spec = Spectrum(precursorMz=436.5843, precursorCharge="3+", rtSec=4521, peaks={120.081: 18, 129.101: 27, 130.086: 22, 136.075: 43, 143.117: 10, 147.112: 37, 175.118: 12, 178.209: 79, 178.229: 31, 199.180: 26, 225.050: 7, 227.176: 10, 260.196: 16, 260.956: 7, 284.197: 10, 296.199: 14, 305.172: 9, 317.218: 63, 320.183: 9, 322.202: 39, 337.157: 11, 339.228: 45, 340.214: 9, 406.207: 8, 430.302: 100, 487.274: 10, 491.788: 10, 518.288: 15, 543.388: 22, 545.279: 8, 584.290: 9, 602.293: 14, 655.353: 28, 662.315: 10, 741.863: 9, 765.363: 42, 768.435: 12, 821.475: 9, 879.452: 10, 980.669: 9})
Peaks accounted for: y1 = 147.112, y2 = 260.196, y3 = 317.218, y4 = 430.302, y5 = 543.388, y7 = 821.475, b3 = 487.274, b4 = 602.293, b5 = 765.363, y1-H2O = 129.101, y1-NH3 = 130.086, b4-H2O = 584.290, internal IL-CO = 199.180, internal IL = 227.176, internal ILG = 284.197, imm Y = 136.075
What it could be: {"MK(+114.04)LDYILGLK": "secure"}
Modifications: a diglycine remnant of ubiquitin on K2
Theoretical neutral mass: 1306.7319 Da
Bond coverage: 7 of 9
Protein: Small ribosomal subunit protein uS4 (RPS9, P46781)
Location: 92-101
Species: Homo sapiens
Observed mass: 1306.731 Da
Order not fixed by the main ion series: M1-L3

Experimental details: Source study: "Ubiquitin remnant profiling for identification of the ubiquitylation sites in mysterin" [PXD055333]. Species of origin: Homo sapiens. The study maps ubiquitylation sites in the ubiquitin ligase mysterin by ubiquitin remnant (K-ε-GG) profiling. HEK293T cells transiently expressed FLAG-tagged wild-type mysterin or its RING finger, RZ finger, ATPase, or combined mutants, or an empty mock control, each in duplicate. Conditions of this sample: strain: HEK293T; material: cells; genotype: mysterin RING finger mutant (H4014N) overexpression; extract: K-ε-GG ubiquitin remnant peptide enrichment. Proteolysis was carried out with trypsin. MS instrument: Orbitrap Fusion Lumos | fragmentation: HCD.